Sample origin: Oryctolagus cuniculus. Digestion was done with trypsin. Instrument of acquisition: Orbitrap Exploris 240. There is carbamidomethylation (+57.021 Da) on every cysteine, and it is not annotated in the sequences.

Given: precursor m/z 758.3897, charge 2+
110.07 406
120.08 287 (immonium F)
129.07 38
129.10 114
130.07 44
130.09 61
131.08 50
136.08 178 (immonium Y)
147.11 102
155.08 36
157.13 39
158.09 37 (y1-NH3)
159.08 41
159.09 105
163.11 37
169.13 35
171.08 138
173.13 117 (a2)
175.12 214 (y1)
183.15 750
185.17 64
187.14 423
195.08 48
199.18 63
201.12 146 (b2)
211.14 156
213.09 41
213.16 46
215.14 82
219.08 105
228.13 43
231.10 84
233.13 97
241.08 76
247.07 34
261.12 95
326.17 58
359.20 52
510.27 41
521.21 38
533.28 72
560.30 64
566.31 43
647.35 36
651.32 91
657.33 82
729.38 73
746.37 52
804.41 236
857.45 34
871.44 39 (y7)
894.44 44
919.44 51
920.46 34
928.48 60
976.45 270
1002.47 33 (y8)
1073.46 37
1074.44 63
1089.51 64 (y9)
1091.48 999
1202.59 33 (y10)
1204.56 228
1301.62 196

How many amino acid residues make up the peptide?
Length: 13 residues.

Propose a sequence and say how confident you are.
TVLLSMGTFDLYR, probability 90%
Likely also present: TIPIDGDFFSFTR [z=2] - b2 = 215.14 | y4 = 510.27 | y5 = 657.33 | y6 = 804.41 | y7 = 919.44 | y8 = 976.45 | y9 = 1091.48 | y10 = 1204.56 | y11 = 1301.62